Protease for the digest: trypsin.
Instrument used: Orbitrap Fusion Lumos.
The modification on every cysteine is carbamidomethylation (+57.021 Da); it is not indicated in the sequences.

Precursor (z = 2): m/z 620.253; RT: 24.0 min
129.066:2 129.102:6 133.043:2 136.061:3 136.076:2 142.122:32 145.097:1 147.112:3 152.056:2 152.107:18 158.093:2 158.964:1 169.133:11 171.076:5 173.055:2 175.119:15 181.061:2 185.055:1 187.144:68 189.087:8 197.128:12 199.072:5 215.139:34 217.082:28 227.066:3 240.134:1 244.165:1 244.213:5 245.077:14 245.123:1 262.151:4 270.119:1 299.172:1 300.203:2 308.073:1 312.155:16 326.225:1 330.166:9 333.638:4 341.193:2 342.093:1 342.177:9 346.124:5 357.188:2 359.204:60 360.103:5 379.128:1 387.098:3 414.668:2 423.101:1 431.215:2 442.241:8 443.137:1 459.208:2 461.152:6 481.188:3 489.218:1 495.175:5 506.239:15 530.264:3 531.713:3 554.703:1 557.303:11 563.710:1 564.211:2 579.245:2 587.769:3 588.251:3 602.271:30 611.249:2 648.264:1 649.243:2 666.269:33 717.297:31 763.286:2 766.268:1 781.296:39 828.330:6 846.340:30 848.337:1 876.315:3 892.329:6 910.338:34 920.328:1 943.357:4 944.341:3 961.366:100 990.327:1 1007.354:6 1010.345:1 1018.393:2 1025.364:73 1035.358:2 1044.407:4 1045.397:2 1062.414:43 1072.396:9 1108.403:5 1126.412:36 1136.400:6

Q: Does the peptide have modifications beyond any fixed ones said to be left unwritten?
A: Affirmative: oxidation on M7.

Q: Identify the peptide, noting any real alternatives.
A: LTDEDCM[+15.9949]PSR (confidence 99%)

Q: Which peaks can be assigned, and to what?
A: y1 at 175.12; y2 at 262.15; y3 at 359.20; y4 at 506.24; y5 at 666.27; y5^2 at 333.64; y6 at 781.30; y7 at 910.34; y8 at 1025.36; y9 at 1126.41; y9^2 at 563.71; b2 at 215.14; b3 at 330.17; b4 at 459.21; y1-NH3 at 158.09; y2-NH3 at 245.12; y3-H2O at 341.19; y3-NH3 at 342.18; y4-CH4SO at 442.24; y5-CH4SO at 602.27; y5-H2O at 648.26; y5-NH3 at 649.24; y6-CH4SO at 717.30; y6-H2O at 763.29; y7-CH4SO at 846.34; y7-H2O at 892.33; y8-CH4SO at 961.37; y8-H2O at 1007.35; y9-CH4SO at 1062.41; y9-H2O at 1108.40; y9-CH4SO^2 at 531.71; y9-H2O^2 at 554.70; b2-H2O at 197.13; b3-H2O at 312.16; a2 at 187.14; a4 at 431.22; precursor-CH4SO^2 at 588.25; precursor-H2O^2 at 611.25; int TD-CO at 189.09; int TD-H2O at 199.07; int TD at 217.08; int DE-H2O at 227.07; int DE at 245.08; int CM[+15.9949] at 308.07; int DED-H2O at 342.09; int TDE at 346.12; int DED at 360.10; int DCM[+15.9949] at 423.10; int TDED at 461.15; C(cam) immonium at 133.04; y9^2 iso1 at 564.21

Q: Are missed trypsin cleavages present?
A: None.

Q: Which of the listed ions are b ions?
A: b2, b3 and b4.

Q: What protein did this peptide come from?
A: 3-ketoacyl-CoA synthase (EHI_158240, C4M2E3), residues 432 to 441; it is shared, with other genes numbering 2.